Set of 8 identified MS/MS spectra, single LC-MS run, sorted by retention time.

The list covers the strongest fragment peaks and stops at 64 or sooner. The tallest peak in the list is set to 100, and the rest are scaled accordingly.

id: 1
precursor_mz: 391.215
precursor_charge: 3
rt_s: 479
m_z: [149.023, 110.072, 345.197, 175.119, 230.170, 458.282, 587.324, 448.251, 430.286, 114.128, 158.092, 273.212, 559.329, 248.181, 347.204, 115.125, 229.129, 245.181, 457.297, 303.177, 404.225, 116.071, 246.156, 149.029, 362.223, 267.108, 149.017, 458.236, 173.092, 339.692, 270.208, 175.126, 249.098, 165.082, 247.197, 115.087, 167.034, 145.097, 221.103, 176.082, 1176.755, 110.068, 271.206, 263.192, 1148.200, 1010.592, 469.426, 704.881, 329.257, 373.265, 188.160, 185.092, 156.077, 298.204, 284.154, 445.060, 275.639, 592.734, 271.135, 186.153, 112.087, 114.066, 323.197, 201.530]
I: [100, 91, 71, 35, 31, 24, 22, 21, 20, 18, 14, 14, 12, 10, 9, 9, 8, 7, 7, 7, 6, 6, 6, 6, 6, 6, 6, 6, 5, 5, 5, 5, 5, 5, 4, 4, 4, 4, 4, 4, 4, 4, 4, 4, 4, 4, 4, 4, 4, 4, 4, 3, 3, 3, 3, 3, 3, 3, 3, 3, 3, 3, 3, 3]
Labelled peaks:
ion	m/z
y1	175.119
y2	246.156
y3	347.204
y4	448.251
b1	345.197
b2	458.282
b3	587.324
y1-NH3	158.092
y2-NH3	229.129
y5-H2O++	284.154
a2	430.286
a3	559.329
int(TA-CO)	145.097
int(TA)	173.092
int(EH-H2O)	249.098
int(EH)	267.108
Imm-H	110.072
Imm-R-NH3	112.087
intact tag	230.170
Peptide candidates:
  [+229.1629]-DIEHTTAR: firm, 99%
Mods: a TMT 6/10/11-plex tag on the N-terminus | Monoisotopic mass: 1170.6196 Da | Bond coverage: 7 of 7 | Residues whose order the peaks leave open: none

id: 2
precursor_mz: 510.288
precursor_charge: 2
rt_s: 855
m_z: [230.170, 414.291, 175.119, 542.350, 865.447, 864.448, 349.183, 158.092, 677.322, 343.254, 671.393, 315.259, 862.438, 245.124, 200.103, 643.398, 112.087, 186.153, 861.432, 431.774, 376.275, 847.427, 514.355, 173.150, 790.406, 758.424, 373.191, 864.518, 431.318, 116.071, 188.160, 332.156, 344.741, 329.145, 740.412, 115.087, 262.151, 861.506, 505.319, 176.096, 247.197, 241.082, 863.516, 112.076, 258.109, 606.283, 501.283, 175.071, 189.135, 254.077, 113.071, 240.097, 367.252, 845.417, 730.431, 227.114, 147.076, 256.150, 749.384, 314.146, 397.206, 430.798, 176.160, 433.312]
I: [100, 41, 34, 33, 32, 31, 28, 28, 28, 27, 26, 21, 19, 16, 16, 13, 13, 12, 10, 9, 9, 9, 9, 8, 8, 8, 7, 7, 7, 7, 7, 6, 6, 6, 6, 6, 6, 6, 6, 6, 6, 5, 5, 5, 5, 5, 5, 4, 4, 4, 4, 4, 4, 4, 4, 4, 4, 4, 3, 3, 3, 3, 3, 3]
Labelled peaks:
ion	m/z
y1	175.119
y2	262.151
y3	349.183
y5	606.283
y6	677.322
b1	343.254
b2	414.291
b3	542.350
b4	671.393
b5	758.424
y1-NH3	158.092
y2-NH3	245.124
y3-NH3	332.156
b5-H2O	740.412
a1	315.259
a3	514.355
a4	643.398
a5	730.431
precursor-H2O++	501.283
int(SS-CO)	147.076
int(SS)	175.071
int(AQ)	200.103
int(QE-H2O)	240.097
int(QE)	258.109
int(AQE)	329.145
Imm-R-NH3	112.087
intact tag	230.170
Peptide candidates:
  [+229.1629]-LAQESSR: firm, 99%
Mods: a TMT 6/10/11-plex tag on the N-terminus | Monoisotopic mass: 1018.5610 Da | Bond coverage: 6 of 6 | Residues whose order the peaks leave open: none

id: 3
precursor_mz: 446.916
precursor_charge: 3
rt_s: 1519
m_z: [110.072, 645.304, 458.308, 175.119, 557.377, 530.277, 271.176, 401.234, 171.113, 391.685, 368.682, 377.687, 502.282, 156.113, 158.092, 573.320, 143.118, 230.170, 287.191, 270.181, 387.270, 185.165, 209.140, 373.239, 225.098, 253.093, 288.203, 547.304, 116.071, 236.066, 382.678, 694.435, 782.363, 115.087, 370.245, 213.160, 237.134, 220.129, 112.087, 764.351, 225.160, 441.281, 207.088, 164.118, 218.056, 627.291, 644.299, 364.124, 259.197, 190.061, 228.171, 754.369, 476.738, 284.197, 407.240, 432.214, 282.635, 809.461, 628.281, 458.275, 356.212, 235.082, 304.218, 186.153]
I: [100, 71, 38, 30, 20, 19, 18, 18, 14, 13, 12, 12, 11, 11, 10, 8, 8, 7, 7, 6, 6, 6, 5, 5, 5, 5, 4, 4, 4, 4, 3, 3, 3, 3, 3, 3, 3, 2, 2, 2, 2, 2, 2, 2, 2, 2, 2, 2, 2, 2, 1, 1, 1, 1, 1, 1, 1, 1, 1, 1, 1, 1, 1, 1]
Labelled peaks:
ion	m/z
y1	175.119
y2	288.203
y3	387.270
y4	458.308
y5	557.377
y6	694.435
y7	809.461
b1	287.191
b2	401.234
b3	530.277
b4	645.304
b5	782.363
b5++	391.685
b7++	476.738
y1-NH3	158.092
y2-NH3	271.176
y3-NH3	370.245
y4-NH3	441.281
b4-H2O	627.291
b4-NH3	628.281
b5-H2O	764.351
b5-H2O++	382.678
b6-H2O++	432.214
a1	259.197
a2	373.239
a3	502.282
a5	754.369
int(VA-CO)	143.118
int(VA)	171.113
int(VI-CO)	185.165
int(HV-CO)	209.140
int(VI)	213.160
int(DH-CO)	225.098
int(HV)	237.134
int(DH)	253.093
int(VAV)	270.181
int(AVI)	284.197
int(HVAV)	407.240
Imm-H	110.072
Imm-R-NH3	112.087
intact tag	230.170
Peptide candidates:
  [+229.1629]-GNEDHVAVIR: firm, 99%
Mods: a TMT 6/10/11-plex tag on the N-terminus | Monoisotopic mass: 1337.7255 Da | Bond coverage: 9 of 9 | Residues whose order the peaks leave open: none

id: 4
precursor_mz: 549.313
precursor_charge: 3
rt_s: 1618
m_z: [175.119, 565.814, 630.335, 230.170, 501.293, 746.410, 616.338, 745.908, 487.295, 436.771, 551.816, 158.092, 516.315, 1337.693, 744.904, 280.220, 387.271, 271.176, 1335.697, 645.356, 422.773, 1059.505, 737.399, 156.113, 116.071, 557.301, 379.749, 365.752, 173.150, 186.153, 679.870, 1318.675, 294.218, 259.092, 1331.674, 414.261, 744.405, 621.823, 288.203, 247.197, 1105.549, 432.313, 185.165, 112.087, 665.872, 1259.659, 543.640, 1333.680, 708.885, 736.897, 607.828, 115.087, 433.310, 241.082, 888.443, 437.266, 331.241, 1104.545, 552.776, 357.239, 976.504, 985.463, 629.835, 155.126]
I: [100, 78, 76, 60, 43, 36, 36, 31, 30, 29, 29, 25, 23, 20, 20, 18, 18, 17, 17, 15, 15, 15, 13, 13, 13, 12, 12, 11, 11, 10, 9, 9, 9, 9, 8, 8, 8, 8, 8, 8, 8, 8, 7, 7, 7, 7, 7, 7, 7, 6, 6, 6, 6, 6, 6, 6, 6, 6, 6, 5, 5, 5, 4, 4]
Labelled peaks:
ion	m/z
y1	175.119
y2	288.203
y3	387.271
y4	516.315
y5	645.356
y7	888.443
y9	1059.505
b1++	294.218
b3++	379.749
b4++	436.771
b5++	501.293
b6++	565.814
b7	1259.659
b7++	630.335
b8++	679.870
y1-NH3	158.092
y2-NH3	271.176
y8-NH3	985.463
b6-NH3++	557.301
b7-NH3++	621.823
precursor-NH3+++	543.640
int(EE-H2O)	241.082
int(EE)	259.092
Imm-R-NH3	112.087
intact tag	230.170
Peptide candidates:
  [+229.1629]-K[+229.1629]GNNEEEVIR: firm, 99%
Mods: a TMT 6/10/11-plex tag on the N-terminus and a TMT 6/10/11-plex tag on K1 | Monoisotopic mass: 1644.9201 Da | Bond coverage: 8 of 9 | Residues whose order the peaks leave open: G2-N3

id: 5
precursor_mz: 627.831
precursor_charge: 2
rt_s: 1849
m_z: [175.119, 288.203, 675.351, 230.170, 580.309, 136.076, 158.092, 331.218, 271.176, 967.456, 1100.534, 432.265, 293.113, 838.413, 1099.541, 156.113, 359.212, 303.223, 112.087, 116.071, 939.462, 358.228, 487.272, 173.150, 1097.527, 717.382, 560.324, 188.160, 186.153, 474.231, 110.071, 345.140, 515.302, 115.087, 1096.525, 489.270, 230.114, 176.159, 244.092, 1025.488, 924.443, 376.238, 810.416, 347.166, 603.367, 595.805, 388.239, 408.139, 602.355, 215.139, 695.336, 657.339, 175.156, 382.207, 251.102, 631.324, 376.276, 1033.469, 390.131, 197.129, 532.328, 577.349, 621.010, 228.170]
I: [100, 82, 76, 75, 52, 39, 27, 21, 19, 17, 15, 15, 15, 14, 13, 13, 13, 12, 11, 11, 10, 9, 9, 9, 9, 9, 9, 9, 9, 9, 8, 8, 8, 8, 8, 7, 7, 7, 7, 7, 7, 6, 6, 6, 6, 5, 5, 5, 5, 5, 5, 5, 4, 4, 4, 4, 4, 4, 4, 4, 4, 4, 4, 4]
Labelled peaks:
ion	m/z
y1	175.119
y2	288.203
y4	580.309
y5	695.336
y7	924.443
b1	331.218
b2	432.265
b3	560.324
b4	675.351
b5	838.413
b6	967.456
y1-NH3	158.092
y2-NH3	271.176
b4-H2O	657.339
a1	303.223
a3	532.328
a5	810.416
a6	939.462
int(TQ)	230.114
int(QD)	244.092
int(YE)	293.113
int(TQD)	345.140
int(DYE-H2O)	390.131
int(DYE)	408.139
Imm-R-NH3	112.087
Imm-Y	136.076
intact tag	230.170
Peptide candidates:
  [+229.1629]-TTQDYEIR: firm, 99%
Mods: a TMT 6/10/11-plex tag on the N-terminus | Monoisotopic mass: 1253.6455 Da | Bond coverage: 7 of 7 | Residues whose order the peaks leave open: none

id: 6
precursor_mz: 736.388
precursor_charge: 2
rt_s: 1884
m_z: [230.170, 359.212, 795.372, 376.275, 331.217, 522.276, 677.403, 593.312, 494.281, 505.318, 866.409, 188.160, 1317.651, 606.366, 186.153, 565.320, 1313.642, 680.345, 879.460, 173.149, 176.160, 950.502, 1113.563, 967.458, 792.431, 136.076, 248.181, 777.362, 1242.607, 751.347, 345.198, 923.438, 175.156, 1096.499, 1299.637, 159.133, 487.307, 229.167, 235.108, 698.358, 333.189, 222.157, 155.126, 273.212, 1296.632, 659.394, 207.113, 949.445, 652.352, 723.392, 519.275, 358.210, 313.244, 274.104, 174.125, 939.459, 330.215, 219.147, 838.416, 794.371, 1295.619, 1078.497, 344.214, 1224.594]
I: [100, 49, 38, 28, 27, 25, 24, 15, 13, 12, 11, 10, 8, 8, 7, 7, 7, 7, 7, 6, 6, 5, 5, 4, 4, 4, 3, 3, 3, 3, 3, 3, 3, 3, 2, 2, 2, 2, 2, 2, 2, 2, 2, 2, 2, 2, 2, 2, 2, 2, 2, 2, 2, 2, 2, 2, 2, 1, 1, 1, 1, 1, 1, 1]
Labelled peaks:
ion	m/z
y1	376.275
y2	505.318
y3	606.366
y4	677.403
y5	792.431
y6	879.460
y7	950.502
y8	1113.563
b1	359.212
b2	522.276
b3	593.312
b4	680.345
b5	795.372
b6	866.409
b7	967.458
b8	1096.499
y2-H2O	487.307
y4-H2O	659.394
b5-H2O	777.362
b7-H2O	949.445
b8-H2O	1078.497
a1	331.217
a2	494.281
a3	565.320
a4	652.352
a6	838.416
a7	939.459
int(YA-CO)	207.113
int(YA)	235.108
int(ASD)	274.104
Imm-Y	136.076
intact tag	230.170
Peptide candidates:
  [+229.1629]-EYASDATEK[+229.1629]: firm, 99%
Mods: a TMT 6/10/11-plex tag on the N-terminus and a TMT 6/10/11-plex tag on K9 | Monoisotopic mass: 1470.7608 Da | Bond coverage: 8 of 8 | Residues whose order the peaks leave open: none

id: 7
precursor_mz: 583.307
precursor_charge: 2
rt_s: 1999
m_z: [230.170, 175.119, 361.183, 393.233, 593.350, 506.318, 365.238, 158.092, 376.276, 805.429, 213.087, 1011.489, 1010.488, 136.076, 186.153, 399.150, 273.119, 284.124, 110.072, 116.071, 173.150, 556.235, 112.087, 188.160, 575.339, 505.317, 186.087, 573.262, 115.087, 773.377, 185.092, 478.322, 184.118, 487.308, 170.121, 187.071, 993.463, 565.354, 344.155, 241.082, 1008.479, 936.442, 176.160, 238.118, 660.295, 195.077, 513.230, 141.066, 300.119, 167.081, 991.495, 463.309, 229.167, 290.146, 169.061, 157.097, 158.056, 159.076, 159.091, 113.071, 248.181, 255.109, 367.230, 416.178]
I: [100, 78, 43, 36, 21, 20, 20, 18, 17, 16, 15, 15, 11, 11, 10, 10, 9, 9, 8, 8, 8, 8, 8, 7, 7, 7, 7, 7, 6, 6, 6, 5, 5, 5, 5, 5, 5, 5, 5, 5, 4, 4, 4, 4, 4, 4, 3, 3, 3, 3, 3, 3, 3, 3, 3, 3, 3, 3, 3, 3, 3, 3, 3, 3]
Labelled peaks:
ion	m/z
y1	175.119
y2	290.146
y3	361.183
y5	573.262
y6	660.295
y7	773.377
b1	393.233
b2	506.318
b3	593.350
b5	805.429
b7	991.495
y1-NH3	158.092
y2-NH3	273.119
y3-NH3	344.155
y5-NH3	556.235
b3-H2O	575.339
a1	365.238
a2	478.322
a3	565.354
int(SP-CO)	157.097
int(DA-CO)	159.076
int(SP-H2O)	167.081
int(SP)	185.092
int(DA)	187.071
int(PD)	213.087
int(PDA)	284.124
int(SPD)	300.119
int(PDAD)	399.150
Imm-R-NH3	112.087
Imm-Y	136.076
intact tag	230.170
Peptide candidates:
  [+229.1629]-YLSPDADR: firm, 99%
Mods: a TMT 6/10/11-plex tag on the N-terminus | Monoisotopic mass: 1164.5978 Da | Bond coverage: 6 of 7 | Residues whose order the peaks leave open: P4-D5

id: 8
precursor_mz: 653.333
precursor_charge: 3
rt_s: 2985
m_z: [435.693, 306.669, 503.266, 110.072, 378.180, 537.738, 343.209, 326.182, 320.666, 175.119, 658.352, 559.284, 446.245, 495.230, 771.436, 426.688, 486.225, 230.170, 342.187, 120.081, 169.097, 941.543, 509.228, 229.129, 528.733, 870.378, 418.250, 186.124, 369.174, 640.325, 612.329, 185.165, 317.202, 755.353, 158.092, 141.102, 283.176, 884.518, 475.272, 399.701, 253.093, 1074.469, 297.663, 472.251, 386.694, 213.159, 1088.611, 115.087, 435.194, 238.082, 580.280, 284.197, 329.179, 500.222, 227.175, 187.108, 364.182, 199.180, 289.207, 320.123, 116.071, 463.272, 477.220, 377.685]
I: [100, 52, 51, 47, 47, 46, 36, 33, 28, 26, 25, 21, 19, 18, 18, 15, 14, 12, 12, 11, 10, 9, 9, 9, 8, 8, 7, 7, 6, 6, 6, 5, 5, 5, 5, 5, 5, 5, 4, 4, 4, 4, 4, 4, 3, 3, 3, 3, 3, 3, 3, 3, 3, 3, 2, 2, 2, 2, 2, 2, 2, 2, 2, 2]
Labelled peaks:
ion	m/z
y1	175.119
y3	343.209
y4	472.251
y5	559.284
y6	658.352
y7	771.436
y8	884.518
y9	941.543
y10	1088.611
b1	317.202
b2	446.245
b3	503.266
b4	640.325
b4++	320.666
b5	755.353
b5++	378.180
b6	870.378
b6++	435.693
b7++	509.228
b8	1074.469
b8++	537.738
y1-NH3	158.092
y2-NH3	229.129
y3-NH3	326.182
b5-H2O++	369.174
b6-H2O++	426.688
b7-H2O++	500.222
b8-H2O++	528.733
a1	289.207
a2	418.250
a3	475.272
a4	612.329
int(PA-CO)	141.102
int(PA)	169.097
int(LV-CO)	185.165
int(VS)	187.108
int(LL-CO)	199.180
int(LV)	213.159
int(LL)	227.175
int(HD)	253.093
int(GLL)	284.197
int(DFG)	320.123
Imm-H	110.072
Imm-F	120.081
intact tag	230.170
Peptide candidates:
  [+229.1629]-SEGHDDFGLLVSEPAR: firm, 99%
Mods: a TMT 6/10/11-plex tag on the N-terminus | Monoisotopic mass: 1956.9744 Da | Bond coverage: 14 of 15 | Residues whose order the peaks leave open: P14-A15

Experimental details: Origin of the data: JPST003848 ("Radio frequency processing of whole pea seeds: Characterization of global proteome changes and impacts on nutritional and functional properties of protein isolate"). Source species: Lathyrus oleraceus subsp. oleraceus. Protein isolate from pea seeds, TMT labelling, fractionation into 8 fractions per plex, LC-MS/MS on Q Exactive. Recorded for this sample: material: seed protein isolate. The proteins underwent trypsin digestion. Tandem mass spectra were obtained on Q Exactive by means of HCD fragmentation.